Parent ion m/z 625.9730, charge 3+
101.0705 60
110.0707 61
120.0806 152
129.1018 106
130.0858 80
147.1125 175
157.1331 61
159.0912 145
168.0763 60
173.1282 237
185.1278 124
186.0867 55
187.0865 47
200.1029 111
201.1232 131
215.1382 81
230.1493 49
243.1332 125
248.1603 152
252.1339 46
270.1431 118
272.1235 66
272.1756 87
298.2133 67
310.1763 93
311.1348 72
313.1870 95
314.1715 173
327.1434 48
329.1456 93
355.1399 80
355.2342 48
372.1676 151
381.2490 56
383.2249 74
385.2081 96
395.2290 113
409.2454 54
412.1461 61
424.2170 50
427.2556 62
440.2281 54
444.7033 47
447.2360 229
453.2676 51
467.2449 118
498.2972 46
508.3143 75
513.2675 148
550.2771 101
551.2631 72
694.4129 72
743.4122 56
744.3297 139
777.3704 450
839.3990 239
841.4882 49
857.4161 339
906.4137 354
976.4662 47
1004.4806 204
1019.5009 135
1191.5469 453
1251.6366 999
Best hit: QGWITVGDLEGC[Carbamidomethyl]IHYK (prob. 0.99)
Error: -0.7 ppm; Intensity explained: 50%; Cleavages seen: 9 of 15; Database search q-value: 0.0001; Observed mass: 1874.897 Da; Residues whose order the peaks leave open: Q1-G2, I4-V6, G7-D8, G11-I13
Fragment ions:
101.0705 60 a1+
110.0707 61 immonium H
120.0806 152 n/a
129.1018 106 y1-H2O+
130.0858 80 y1-NH3+
147.1125 175 y1+
157.1331 61 n/a
159.0912 145 immonium W
168.0763 60 b2-H2O+
173.1282 237 internal-TV-CO
185.1278 124 n/a
186.0867 55 b2+
187.0865 47 n/a
200.1029 111 n/a
201.1232 131 internal-TV
215.1382 81 internal-IT
230.1493 49 n/a
243.1332 125 internal-LE
248.1603 152 n/a
252.1339 46 n/a
270.1431 118 n/a
272.1235 66 internal-VGD
272.1756 87 n/a
298.2133 67 n/a
310.1763 93 y2+
311.1348 72 n/a
313.1870 95 n/a
314.1715 173 n/a
327.1434 48 n/a
329.1456 93 n/a
355.1399 80 b3-NH3+
355.2342 48 n/a
372.1676 151 b3+
381.2490 56 n/a
383.2249 74 n/a
385.2081 96 internal-VGDL
395.2290 113 n/a
409.2454 54 n/a
412.1461 61 n/a
424.2170 50 n/a
427.2556 62 n/a
440.2281 54 n/a
444.7033 47 y7-H2O++
447.2360 229 y3+
453.2676 51 n/a
467.2449 118 b4-H2O+
498.2972 46 n/a
508.3143 75 n/a
513.2675 148 n/a
550.2771 101 n/a
551.2631 72 n/a
694.4129 72 n/a
743.4122 56 n/a
744.3297 139 n/a
777.3704 450 y6+
839.3990 239 b8-H2O+
841.4882 49 n/a
857.4161 339 b8+
906.4137 354 y7+
976.4662 47 n/a
1004.4806 204 n/a
1019.5009 135 y8+
1191.5469 453 y10+
1251.6366 999 n/a

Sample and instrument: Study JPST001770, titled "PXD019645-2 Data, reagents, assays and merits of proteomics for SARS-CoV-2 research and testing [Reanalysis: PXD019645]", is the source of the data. Proteolysis: trypsin. The mass spectrometer was Orbitrap Fusion Lumos.